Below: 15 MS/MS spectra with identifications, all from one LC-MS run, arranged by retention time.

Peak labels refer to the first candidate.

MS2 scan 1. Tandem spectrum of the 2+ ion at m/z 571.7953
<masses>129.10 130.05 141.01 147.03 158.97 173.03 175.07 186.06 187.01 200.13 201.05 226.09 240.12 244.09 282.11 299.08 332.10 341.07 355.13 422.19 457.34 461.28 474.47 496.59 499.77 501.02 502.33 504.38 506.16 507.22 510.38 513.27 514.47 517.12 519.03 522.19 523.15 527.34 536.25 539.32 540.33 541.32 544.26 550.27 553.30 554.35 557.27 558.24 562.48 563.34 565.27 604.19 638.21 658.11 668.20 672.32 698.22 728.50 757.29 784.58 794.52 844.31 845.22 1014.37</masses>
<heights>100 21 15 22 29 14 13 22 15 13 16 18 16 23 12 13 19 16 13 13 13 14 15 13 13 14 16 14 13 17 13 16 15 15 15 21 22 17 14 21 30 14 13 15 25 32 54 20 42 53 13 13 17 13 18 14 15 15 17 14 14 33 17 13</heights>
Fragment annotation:
y1-H2O	129.10
y1	147.03
b2	186.06
y2-NH3	201.05
b3-NH3	282.11
b3	299.08
y3	332.10
y5	557.27
y5+i	558.24
precursor-H2O^2	562.48
y7	757.29
y8	844.31
y8+i	845.22
y10	1014.37
Peptide: QGISAEPQNAK (0.99)
Precursor mass error: +2.9 ppm | Cleavages seen: 7 of 10 | From protein: cGMP-dependent protein kinase (A0A913XHI6) | Species: Exaiptasia diaphana | Precursor neutral mass: 1141.576 Da

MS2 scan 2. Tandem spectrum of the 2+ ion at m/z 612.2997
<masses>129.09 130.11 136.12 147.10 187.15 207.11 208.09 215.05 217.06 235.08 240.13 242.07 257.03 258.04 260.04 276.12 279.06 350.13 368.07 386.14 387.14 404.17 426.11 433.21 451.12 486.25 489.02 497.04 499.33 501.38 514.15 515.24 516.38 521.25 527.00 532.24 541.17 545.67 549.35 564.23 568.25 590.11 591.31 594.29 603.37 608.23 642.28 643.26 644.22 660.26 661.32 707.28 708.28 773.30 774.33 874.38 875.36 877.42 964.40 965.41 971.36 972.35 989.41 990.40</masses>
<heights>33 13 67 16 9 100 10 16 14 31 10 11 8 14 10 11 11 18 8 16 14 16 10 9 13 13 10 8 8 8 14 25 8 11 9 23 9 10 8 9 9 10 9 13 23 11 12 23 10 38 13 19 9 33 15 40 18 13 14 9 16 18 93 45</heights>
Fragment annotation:
y1-H2O	129.09
Imm-Y	136.12
y1	147.10
a2	207.11
b2-H2O	217.06
b2	235.08
y2	276.12
b3	350.13
y3-H2O	386.14
y3	404.17
b4-H2O	433.21
b4	451.12
y4-NH3	515.24
y4-NH3+i	516.38
y4	532.24
b5	564.23
precursor-H2O^2	603.37
y5-H2O	642.28
y5-NH3	643.26
y5-NH3+i	644.22
y5	660.26
y5+i	661.32
y6	773.30
y6+i	774.33
y7	874.38
y7+i	875.36
y8	989.41
y8+i	990.40
Peptide: AYDTLQQQEK (0.99)
Precursor mass error: +1.5 ppm | Cleavages seen: 8 of 9 | From protein: Tetraspanin (A0A913YU45) | Species: Exaiptasia diaphana | Precursor neutral mass: 1222.585 Da

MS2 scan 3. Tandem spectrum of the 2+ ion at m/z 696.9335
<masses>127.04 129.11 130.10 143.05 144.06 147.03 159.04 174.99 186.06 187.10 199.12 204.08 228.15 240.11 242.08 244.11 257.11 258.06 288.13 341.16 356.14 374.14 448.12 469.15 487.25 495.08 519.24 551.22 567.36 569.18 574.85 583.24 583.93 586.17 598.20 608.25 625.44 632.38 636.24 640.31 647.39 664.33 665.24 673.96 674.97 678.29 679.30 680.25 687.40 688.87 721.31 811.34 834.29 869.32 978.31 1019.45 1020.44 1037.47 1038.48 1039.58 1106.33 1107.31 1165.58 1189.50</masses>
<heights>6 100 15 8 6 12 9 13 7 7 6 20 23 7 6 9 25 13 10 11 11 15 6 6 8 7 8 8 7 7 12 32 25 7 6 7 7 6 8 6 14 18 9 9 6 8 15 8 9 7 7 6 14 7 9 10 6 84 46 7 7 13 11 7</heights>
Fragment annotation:
y1-H2O	129.11
y1	147.03
y2-H2O	186.06
y2-NH3	187.10
y2	204.08
b2	228.15
b3	356.14
y4	374.14
y5-H2O	469.15
y5	487.25
y10^2	519.24
y11^2	583.24
y12^2	647.39
b6-H2O	678.29
b6-NH3	679.30
b6-NH3+i	680.25
y8	811.34
b9 or y10-H2O	1019.45
y10	1037.47
y10+i	1038.48
y11	1165.58
b11	1189.50
Peptide: VKKPENPLIGIGK (0.99)
Precursor mass error: +1.7 ppm | Cleavages seen: 8 of 12 | Precursor neutral mass: 1391.852 Da

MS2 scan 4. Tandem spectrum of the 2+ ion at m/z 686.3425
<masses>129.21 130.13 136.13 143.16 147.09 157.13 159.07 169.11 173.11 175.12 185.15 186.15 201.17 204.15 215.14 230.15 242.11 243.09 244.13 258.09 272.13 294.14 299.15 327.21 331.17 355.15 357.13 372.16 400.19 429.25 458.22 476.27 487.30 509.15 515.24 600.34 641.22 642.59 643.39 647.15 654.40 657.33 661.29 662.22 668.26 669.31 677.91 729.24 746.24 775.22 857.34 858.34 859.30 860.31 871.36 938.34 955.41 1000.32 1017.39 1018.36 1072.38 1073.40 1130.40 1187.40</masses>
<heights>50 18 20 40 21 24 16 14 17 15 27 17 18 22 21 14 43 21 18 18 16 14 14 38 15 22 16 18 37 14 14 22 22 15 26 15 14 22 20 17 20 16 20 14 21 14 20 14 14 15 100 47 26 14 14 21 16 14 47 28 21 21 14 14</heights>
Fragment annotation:
y1-H2O	129.21
y1	147.09
a2	157.13
b2	185.15
y2	204.15
b3	242.11
a4	327.21
y6^2	331.17
b4	355.15
y4	400.19
y8^2	429.25
a5	487.30
b5	515.24
y6	661.29
y8	857.34
y8+i	858.34
y9	1017.39
y9+i	1018.36
y10	1130.40
Peptide: SPGLC[Carbamidomethyl]PVTC[Carbamidomethyl]PVGK (0.99)
Precursor mass error: +1.3 ppm | Cleavages seen: 8 of 12 | From protein: Uncharacterized protein (A0A913YQI2) | Species: Exaiptasia diaphana | Precursor neutral mass: 1370.670 Da

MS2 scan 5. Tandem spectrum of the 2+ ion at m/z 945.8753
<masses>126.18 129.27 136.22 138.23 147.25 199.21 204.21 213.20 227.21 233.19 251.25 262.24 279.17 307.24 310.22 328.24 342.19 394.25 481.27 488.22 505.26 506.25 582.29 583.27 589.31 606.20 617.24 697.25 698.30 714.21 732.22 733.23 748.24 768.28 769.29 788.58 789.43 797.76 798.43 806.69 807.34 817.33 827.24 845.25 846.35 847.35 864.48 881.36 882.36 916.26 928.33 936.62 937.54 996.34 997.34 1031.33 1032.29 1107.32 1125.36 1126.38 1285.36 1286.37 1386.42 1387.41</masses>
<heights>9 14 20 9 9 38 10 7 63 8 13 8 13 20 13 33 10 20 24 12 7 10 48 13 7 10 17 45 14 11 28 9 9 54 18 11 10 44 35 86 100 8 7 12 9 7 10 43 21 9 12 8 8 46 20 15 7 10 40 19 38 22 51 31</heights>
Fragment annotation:
y1	147.25
a2	251.25
b2	279.17
y2	307.24
y3	394.25
y4	481.27
b4	505.26
y5	582.29
y5+i	583.27
b5-NH3	589.31
b5	606.20
y6	697.25
y6+i	698.30
b6-H2O	748.24
y7	768.28
y7+i	769.29
y14^2	806.69
y15^2 or y8-NH3	864.48
y8	881.36
y8+i	882.36
precursor-H2O^2	936.62
y9	996.34
y9+i	997.34
y10	1125.36
y10+i	1126.38
y11	1285.36
y11+i	1286.37
y12	1386.42
y12+i	1387.41
Peptide: YDPETC[Carbamidomethyl]EDLADTSSC[Carbamidomethyl]K (0.99)
Precursor mass error: +3.4 ppm | Cleavages seen: 13 of 15 | Precursor neutral mass: 1889.736 Da

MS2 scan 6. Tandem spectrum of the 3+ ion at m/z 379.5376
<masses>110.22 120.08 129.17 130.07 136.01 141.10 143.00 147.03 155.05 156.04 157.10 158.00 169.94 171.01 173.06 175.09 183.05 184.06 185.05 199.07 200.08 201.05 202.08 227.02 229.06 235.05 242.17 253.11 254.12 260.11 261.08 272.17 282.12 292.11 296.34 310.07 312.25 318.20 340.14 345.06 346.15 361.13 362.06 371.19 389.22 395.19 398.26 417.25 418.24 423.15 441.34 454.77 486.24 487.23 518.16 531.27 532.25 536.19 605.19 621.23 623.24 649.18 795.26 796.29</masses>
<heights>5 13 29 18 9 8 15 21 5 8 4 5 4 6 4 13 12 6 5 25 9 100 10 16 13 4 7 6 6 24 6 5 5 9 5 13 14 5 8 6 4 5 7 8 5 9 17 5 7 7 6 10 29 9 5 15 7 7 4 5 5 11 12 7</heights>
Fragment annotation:
y1	147.03
a2	201.05
b2	229.06
y2	260.11
y5^2	312.25
y7^2	398.26
y8^2	454.77
y4	486.24
y4+i	487.23
y5	623.24
y7	795.26
y7+i	796.29
Peptide: DLLGDHPELK (0.99)
Precursor mass error: +3.2 ppm | Cleavages seen: 6 of 9 | Precursor neutral mass: 1135.591 Da

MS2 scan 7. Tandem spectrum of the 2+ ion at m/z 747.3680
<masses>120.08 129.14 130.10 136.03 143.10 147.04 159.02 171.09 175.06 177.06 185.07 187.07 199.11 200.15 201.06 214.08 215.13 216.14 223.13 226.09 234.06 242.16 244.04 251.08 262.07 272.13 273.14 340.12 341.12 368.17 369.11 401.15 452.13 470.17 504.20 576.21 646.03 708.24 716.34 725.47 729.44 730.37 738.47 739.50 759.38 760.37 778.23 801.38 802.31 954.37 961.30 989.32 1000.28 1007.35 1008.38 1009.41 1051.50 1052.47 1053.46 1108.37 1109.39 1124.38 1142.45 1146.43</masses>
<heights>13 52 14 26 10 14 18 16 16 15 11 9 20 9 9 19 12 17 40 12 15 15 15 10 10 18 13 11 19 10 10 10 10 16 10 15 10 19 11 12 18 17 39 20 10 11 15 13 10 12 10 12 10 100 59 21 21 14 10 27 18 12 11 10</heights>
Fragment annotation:
Imm-F	120.08
y1	175.06
b4-H2O	368.17
b5-NH3	470.17
y9^2	504.20
y6	708.24
precursor-H2O^2	738.47
y9-H2O	989.32
y9	1007.35
y9+i	1008.38
y10	1108.37
y10+i	1109.39
Peptide: QSGLTPSDSFEVAR (0.90)
Precursor mass error: +3.8 ppm | Cleavages seen: 4 of 13 | From protein: glutathione transferase (A0A913XBA4) | Species: Exaiptasia diaphana | Precursor neutral mass: 1492.721 Da

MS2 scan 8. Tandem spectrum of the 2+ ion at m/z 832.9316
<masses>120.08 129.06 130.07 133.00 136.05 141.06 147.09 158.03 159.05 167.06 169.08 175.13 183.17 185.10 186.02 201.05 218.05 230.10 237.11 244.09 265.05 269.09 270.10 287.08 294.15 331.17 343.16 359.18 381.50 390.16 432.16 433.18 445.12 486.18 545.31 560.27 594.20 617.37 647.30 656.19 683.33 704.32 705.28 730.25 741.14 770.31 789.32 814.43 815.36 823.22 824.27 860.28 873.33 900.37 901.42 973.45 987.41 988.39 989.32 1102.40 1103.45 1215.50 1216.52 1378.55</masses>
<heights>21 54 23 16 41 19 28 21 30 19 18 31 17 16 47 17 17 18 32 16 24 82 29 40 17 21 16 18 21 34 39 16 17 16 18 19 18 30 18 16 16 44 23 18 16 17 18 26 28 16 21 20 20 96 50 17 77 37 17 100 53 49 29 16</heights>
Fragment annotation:
y1-H2O	129.06
Imm-Y	136.05
y1	147.09
a2	158.03
b2-NH3	169.08
b2	186.02
y2-NH3	201.05
y2	218.05
b3-H2O	269.09
b3	287.08
y4	390.16
b4-H2O	432.16
y5-NH3	486.18
b5-H2O	545.31
y6	560.27
y7	617.37
y8	704.32
y8+i	705.28
y10	900.37
y10+i	901.42
y11	987.41
y11+i	988.39
y12	1102.40
y12+i	1103.45
y13	1215.50
y13+i	1216.52
y14	1378.55
Peptide: NATYLDSPVSGGITAAK (0.99)
Precursor mass error: +4.2 ppm | Cleavages seen: 12 of 16 | From protein: 3-hydroxyisobutyrate dehydrogenase (A0A913YAJ3) | Species: Exaiptasia diaphana | Precursor neutral mass: 1663.849 Da

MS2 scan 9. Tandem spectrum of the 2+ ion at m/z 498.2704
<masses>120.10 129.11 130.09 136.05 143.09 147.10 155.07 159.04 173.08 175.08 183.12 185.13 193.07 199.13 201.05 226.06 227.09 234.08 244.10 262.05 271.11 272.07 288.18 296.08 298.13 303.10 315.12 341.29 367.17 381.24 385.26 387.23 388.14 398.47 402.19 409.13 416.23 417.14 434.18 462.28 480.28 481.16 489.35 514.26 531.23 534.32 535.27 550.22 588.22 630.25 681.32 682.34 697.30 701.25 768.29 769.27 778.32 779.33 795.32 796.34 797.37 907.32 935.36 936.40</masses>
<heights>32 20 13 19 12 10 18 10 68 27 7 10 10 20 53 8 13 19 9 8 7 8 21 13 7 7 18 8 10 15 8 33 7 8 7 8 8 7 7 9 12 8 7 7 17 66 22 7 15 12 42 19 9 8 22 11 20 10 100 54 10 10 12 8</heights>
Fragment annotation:
Imm-F	120.10
a2	173.08
y1	175.08
b2-H2O	183.12
b2	201.05
y2-NH3	271.11
y2	288.18
b3-NH3	298.13
b3	315.12
y5^2	341.29
y3	387.23
y3+i	388.14
y6^2	398.47
a4	434.18
b4	462.28
precursor-H2O^2	489.35
y4	534.32
y4+i	535.27
y5	681.32
y5+i	682.34
y6	795.32
y6+i	796.34
Peptide: AENFFVLR (0.99)
Precursor mass error: +2.6 ppm | Cleavages seen: 6 of 7 | From protein: Actin-related protein 2/3 complex subunit 4 (A0A913WUR9) | Species: Exaiptasia diaphana | Precursor neutral mass: 994.526 Da

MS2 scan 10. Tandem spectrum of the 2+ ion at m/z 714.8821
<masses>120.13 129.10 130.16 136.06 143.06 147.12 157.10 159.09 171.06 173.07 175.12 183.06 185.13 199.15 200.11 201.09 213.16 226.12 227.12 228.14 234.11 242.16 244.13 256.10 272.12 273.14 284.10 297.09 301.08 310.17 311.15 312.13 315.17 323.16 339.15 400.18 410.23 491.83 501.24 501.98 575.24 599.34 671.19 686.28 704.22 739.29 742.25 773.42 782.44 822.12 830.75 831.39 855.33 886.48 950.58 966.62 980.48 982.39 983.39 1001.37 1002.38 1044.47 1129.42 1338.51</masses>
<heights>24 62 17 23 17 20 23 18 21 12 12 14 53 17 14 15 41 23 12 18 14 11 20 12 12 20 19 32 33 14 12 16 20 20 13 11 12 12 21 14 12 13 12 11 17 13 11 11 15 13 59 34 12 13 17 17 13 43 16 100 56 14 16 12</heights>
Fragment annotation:
a2	129.10
y1	147.12
b2	157.10
b3	228.14
y2-H2O	242.16
b4-H2O	297.09
b4	315.17
a5	400.18
b5-H2O	410.23
y9^2	501.24
y13^2	686.28
b8	742.25
b9	855.33
y8-H2O	886.48
y9	1001.37
y9+i	1002.38
Peptide: GVASIPC[Carbamidomethyl]GLQDAIK (0.99)
Precursor mass error: +3.8 ppm | Cleavages seen: 8 of 13 | From protein: Glycerate kinase (A0A913WY31) | Species: Exaiptasia diaphana | Precursor neutral mass: 1427.750 Da

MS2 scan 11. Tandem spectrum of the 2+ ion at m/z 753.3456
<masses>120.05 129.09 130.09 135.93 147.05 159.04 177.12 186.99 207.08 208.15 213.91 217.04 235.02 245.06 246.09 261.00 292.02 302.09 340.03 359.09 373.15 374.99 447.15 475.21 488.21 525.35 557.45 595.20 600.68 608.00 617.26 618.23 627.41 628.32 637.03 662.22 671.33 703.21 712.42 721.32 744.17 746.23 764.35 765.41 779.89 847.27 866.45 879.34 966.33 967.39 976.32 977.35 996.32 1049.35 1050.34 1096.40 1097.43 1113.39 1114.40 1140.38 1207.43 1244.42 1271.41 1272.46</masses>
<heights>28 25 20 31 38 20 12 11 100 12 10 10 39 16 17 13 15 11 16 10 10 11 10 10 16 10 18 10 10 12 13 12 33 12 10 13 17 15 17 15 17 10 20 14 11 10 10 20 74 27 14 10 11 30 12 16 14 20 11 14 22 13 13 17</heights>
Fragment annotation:
Imm-F	120.05
y1-H2O	129.09
y1	147.05
a2	207.08
b2-H2O	217.04
b2	235.02
y2	246.09
b3	292.02
y3	359.09
b4-H2O	374.99
y4	488.21
y9^2	557.45
y10^2	608.00
y5	617.26
y11-H2O^2 or b6	627.41
precursor-H2O^2	744.17
y6	764.35
y7	879.34
y8	966.33
y8+i	967.39
y9-NH3	1096.40
y9-NH3+i	1097.43
y9	1113.39
y9+i	1114.40
y11	1271.41
Peptide: SFGTM[Oxidation]SDFEELVK (0.99)
Precursor mass error: +0.7 ppm | Cleavages seen: 11 of 12 | From protein: Glycosyl hydrolase family 13 catalytic domain-containing protein (A0A913XXK1) | Species: Exaiptasia diaphana | Precursor neutral mass: 1504.677 Da

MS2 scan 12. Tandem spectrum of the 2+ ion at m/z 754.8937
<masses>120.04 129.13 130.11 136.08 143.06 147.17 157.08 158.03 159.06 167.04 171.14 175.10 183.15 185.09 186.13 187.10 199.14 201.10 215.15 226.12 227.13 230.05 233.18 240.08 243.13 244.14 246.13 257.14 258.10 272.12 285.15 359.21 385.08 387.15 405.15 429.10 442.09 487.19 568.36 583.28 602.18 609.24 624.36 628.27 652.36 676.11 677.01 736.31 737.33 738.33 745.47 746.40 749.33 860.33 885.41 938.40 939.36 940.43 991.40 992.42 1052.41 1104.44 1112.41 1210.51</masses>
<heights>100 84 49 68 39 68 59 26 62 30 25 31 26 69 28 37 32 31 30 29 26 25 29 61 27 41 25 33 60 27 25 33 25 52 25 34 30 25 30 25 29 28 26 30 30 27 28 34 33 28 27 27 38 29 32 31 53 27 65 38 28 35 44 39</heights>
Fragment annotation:
Imm-F	120.04
y1-H2O	129.13
y1	147.17
a2	230.05
b2-H2O	240.08
y2	246.13
b2	258.10
y3	359.21
b3-H2O	387.15
b3	405.15
y4	487.19
y5	602.18
y6	749.33
y7-NH3	860.33
y8	991.40
y8+i	992.42
y9	1104.44
Peptide: EQFLNQFDQIVK (0.99)
Precursor mass error: +3.8 ppm | Cleavages seen: 9 of 11 | From protein: Coiled-coil domain-containing protein 93 (A0A913Y9I0) | Species: Exaiptasia diaphana | Precursor neutral mass: 1507.773 Da

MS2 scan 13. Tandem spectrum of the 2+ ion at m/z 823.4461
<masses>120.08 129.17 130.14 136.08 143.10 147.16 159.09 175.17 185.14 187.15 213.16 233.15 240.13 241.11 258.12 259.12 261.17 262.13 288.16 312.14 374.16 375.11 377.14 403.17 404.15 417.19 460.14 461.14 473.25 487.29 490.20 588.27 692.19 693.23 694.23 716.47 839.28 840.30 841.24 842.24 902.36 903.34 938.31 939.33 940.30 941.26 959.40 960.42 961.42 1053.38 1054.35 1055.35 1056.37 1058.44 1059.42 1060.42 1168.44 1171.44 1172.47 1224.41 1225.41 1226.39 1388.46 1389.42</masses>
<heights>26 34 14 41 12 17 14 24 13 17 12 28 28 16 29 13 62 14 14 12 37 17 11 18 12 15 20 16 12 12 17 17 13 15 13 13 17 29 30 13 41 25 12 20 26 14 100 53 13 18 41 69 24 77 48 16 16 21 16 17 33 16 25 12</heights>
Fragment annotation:
Imm-Y	136.08
y1	175.17
a2	187.15
y2	288.16
b3	312.14
y7^2	403.17
y4-NH3	473.25
y4	490.20
b5	588.27
y13^2	716.47
b8	841.24
b8+i	842.24
y8	902.36
y8+i	903.34
y9	959.40
y9+i	960.42
y10	1058.44
y10+i	1059.42
y11	1171.44
y11+i	1172.47
Peptide: DVPYIVGPTVDTTLR (0.99)
Precursor mass error: +3.3 ppm | Cleavages seen: 10 of 14 | From protein: PDZ domain-containing protein (A0A913X8C2) | Species: Exaiptasia diaphana | Precursor neutral mass: 1644.878 Da

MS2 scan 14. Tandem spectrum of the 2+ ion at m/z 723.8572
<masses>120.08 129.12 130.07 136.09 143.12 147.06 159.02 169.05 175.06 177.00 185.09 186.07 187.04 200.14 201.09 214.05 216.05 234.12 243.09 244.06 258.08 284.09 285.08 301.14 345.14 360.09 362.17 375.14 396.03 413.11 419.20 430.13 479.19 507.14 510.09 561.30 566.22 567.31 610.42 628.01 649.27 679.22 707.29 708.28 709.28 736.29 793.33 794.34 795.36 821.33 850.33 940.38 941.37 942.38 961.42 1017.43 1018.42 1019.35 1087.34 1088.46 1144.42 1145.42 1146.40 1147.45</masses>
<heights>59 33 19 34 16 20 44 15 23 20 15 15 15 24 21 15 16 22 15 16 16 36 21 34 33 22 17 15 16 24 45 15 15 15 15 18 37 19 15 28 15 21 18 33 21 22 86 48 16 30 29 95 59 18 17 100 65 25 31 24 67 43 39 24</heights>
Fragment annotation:
Imm-F	120.08
y1-H2O	129.12
y1	147.06
b2	175.06
y2-H2O	216.05
y2	234.12
y4-NH3	345.14
b4	360.09
y4	362.17
y5	419.20
a5	479.19
b5	507.14
y6	566.22
y7	679.22
y8	736.29
y9	793.33
y9+i	794.34
y10	940.38
y10+i	941.37
y11	1087.34
y11+i	1088.46
y12	1144.42
y12+i	1145.42
Peptide: SSQGFFGGLFGGASK (0.99)
Precursor mass error: +4.1 ppm | Cleavages seen: 12 of 14 | From protein: Alpha-soluble NSF attachment protein (A0A913Y4U7) | Species: Exaiptasia diaphana | Precursor neutral mass: 1445.700 Da

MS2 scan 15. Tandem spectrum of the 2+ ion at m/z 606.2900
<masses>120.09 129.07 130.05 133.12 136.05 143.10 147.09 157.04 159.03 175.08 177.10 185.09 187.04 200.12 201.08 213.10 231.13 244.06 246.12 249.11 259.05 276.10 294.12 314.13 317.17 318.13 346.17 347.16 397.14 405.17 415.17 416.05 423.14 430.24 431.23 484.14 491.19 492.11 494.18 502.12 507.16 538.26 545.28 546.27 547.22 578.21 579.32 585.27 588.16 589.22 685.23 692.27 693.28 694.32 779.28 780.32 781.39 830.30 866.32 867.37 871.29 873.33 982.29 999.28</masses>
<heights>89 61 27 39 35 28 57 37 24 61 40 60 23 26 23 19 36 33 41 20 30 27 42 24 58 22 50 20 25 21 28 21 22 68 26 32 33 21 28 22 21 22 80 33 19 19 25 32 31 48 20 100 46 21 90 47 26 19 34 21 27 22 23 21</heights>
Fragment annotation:
Imm-F	120.09
y1-H2O	157.04
y1	175.08
a2	231.13
y2	246.12
b2	259.05
y3	317.17
b3	346.17
a4	405.17
b4-H2O	415.17
y4	430.24
y4+i	431.23
b5-H2O	502.12
y5	545.28
y5+i	546.27
y6	692.27
y6+i	693.28
y7	779.28
y7+i	780.32
y8	866.32
y8+i	867.37
Peptide: [Gln->pyro-Glu]-QFSSSFDLAAR (0.99)
Precursor mass error: +3.0 ppm | Cleavages seen: 9 of 10 | From protein: Uncharacterized protein (A0A913Y2K7) | Species: Exaiptasia diaphana | Precursor neutral mass: 1210.565 Da

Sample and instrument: Sample source (organism): Exaiptasia diaphana. The sample: material: host tissue fraction (symbionts removed). Proteins were proteolysed with trypsin. Mass spectrometer: Orbitrap Fusion Lumos. Fragmentation method: HCD. Fragment tolerance: 0.5 m/z.